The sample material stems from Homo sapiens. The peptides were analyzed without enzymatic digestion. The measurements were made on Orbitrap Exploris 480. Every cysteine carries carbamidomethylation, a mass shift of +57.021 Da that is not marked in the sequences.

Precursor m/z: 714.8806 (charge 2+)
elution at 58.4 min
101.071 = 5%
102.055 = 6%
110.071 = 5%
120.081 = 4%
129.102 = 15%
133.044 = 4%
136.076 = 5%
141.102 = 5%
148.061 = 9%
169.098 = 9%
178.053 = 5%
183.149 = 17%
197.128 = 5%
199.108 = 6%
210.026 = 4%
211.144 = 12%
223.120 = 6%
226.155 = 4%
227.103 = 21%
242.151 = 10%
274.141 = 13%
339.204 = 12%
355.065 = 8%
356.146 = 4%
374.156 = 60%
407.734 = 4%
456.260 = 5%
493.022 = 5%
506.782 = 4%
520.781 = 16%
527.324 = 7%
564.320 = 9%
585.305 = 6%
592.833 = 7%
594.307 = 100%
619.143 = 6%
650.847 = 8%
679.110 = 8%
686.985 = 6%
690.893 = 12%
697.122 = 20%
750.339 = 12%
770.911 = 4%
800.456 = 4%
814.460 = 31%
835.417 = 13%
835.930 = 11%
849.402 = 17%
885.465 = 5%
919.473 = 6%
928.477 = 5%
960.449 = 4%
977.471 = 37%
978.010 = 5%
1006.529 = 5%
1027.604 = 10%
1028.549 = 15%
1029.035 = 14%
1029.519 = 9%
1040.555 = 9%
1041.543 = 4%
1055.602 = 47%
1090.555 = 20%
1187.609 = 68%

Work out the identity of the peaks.
101.07: a2 | 102.06: immonium E | 136.08: immonium Y | 148.06: y1 | 183.15: internal-LP-CO | 199.11: internal-PE-CO | 211.14: internal-LP | 227.10: internal-PE | 242.15: b3 | 339.20: b4 | 356.15: y3-H2O | 374.16: y3 | 585.31: y10-H2O++ | 594.31: y10++ | 650.85: y11++ | 750.34: y6 | 960.45: y8-NH3 | 977.47: y8 | 1027.60: a10 | 1055.60: b10 | 1090.56: y9 | 1187.61: y10

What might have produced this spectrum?
AGLPLQVRGYPEE (99%)

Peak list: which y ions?
y1, y3, y6, y8, y9, y10 and y11.

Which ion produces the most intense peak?
You are looking at y10++ at m/z 594.307, which corresponds to the last 10 residues (PLQVRGYPEE), charge 2+.